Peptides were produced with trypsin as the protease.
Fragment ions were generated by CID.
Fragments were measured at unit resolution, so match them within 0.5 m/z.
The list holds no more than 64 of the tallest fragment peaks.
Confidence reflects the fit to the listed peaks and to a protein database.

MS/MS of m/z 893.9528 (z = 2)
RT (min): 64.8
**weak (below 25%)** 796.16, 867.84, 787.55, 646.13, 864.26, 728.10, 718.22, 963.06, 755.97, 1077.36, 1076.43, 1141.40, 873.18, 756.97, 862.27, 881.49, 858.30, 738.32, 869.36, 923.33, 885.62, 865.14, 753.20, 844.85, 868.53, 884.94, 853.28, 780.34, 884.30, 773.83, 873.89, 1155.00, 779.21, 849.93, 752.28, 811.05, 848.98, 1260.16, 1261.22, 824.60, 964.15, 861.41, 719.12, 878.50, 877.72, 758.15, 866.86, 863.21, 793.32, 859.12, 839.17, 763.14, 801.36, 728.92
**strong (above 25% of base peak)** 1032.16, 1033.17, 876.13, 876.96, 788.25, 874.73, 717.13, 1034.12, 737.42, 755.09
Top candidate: VLGQEDLPAFALQDDR (confidence 0.90)
PTMs: none
Error: +0.7 ppm
Intensity explained: 28%
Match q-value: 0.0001
Observed mass: 1785.891 Da
Stretches of unproven order: V1-L2, G3-L7, P8-A9, L12-R16
Marked peaks: 646.13 [y_5], 717.13 [y_6], 788.25 [y_14^2+], 864.26 [y_7], 865.14 [y_7 M+1], 884.94 [precursor-H2O^2+], 923.33 [b_9], 1032.16 [y_9], 1033.17 [y_9 M+1], 1141.40 [b_11]